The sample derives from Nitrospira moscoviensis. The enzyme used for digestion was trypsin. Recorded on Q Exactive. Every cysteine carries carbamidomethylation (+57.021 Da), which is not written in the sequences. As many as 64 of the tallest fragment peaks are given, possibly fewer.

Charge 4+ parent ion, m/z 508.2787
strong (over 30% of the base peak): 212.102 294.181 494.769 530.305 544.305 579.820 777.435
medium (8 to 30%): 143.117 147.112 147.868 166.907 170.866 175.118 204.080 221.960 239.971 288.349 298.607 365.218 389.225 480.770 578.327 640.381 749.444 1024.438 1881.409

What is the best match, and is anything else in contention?
RLELQHPNVAFFNVAFK
Confidence: firm

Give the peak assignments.
147.112: y1+; 212.102: internal PN; 294.181: y2+; 365.218: y3+; 389.225: b6++; 494.769: b8++; 544.305: b9++; 578.327: y5+; 579.820: b10++; 640.381: b5+; 749.444: a6+; 777.435: b6+